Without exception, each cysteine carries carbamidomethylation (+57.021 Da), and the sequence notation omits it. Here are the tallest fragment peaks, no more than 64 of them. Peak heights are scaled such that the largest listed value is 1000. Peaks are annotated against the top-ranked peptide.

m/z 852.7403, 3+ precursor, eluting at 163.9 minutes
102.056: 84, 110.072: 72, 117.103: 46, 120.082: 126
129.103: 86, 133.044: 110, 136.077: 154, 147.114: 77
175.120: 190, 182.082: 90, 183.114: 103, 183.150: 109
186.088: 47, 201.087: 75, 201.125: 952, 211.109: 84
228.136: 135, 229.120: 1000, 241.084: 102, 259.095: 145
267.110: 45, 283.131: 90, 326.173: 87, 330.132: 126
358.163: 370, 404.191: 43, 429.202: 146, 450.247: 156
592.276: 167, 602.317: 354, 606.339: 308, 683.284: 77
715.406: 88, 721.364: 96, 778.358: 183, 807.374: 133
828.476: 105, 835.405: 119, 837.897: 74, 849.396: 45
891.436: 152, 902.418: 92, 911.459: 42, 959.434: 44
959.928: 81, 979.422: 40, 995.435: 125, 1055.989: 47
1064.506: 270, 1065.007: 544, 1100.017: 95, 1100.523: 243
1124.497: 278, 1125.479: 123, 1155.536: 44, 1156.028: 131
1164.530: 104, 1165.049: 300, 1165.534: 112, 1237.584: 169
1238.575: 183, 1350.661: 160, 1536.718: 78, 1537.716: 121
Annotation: 102.056: imm E | 110.072: imm H | 120.082: imm F | 133.044: imm C(cam) | 175.120: y1 | 201.087: internal EA | 201.125: a2 | 211.109: b2-H2O | 229.120: b2 | 241.084: internal Q[Deamidated]E-H2O | 259.095: internal Q[Deamidated]E | 267.110: internal EH | 326.173: internal PID | 330.132: internal Q[Deamidated]EA | 358.163: b3 | 429.202: b4 | 450.247: y3 | 592.276: internal PIDEH | 606.339: y5 | 721.364: y6 | 778.358: internal PIDEHW | 835.405: y7 | 959.434: y15++ | 959.928: y15++ isotope | 995.435: y8 | 1055.989: y17-NH3++ | 1064.506: y17++ | 1065.007: y17++ isotope | 1100.017: y18++ | 1100.523: y18++ isotope | 1124.497: y9 | 1155.536: y19-H2O++ | 1156.028: y19-NH3++ | 1164.530: y19++ | 1237.584: y10 | 1350.661: y11 | 1536.718: y12 | 1537.716: y12 isotope
Rank 1: VQ[Deamidated]EAPIDEHWIIECNDGVFQR, probability 0.99
PTMs: deamidation on Q2; Formula: C112H166N30O37S; Calculated monoisotopic mass: 2555.1751 Da; Intensity explained: 72%; Cleavages seen: 14 of 20; From protein: Guanidinoacetate N-methyltransferase (GAMT, Q14353); Residues: 78-98; Species: Homo sapiens

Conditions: Sample from Homo sapiens. Sample details: method: Q Exactive, LC-MS/MS. Enzyme: trypsin. These are HCD spectra.